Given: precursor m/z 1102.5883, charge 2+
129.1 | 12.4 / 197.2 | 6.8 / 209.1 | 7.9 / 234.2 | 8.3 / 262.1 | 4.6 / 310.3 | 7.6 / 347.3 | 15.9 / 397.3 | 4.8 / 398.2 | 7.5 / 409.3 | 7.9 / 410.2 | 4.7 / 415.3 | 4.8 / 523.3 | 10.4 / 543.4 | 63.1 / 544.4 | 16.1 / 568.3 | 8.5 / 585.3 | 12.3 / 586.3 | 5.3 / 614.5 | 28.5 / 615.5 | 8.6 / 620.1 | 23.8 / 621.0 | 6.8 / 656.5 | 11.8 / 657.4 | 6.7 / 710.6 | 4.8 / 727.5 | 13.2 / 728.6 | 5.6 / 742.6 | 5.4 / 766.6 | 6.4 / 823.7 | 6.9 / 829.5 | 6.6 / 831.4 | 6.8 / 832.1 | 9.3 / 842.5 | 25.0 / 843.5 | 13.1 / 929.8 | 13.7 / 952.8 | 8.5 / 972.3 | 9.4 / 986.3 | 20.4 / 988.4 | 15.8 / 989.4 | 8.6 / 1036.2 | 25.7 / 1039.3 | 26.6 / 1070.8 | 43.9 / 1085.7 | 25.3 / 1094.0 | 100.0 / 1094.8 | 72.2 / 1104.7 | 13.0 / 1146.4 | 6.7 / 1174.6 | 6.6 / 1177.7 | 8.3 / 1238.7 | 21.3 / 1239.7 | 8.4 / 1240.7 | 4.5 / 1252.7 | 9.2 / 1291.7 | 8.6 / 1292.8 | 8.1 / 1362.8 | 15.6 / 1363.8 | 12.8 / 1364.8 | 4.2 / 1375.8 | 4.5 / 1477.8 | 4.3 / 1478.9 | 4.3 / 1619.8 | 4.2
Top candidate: KTALAENKDHPGLGTPKPDSK
Probability: 60%
Precursor neutral mass: 2203.162 Da
Matched peaks:
129.1 y_1-H2O
234.2 y_2
397.3 b_4-NH3
614.5 b_6
615.5 b_6 iso1
710.6 b_7-H2O
829.5 y_8
952.8 y_18++
986.3 b_19++
988.4 y_19++
1094.0 parent-H2O++
1177.7 a_11
1375.8 b_13

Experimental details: The sample was taken from Mus musculus. Experimental condition: strain: TX1072 female embryonic stem cell line or derived clone; material: embryonic stem cell nuclear extract; extract: anti-FLAG immunoprecipitation, on-bead digest. Proteins were subjected to digestion with trypsin. Data were collected with HCD fragmentation on Orbitrap Fusion. Low-resolution MS/MS; allow 0.5 m/z on fragment masses.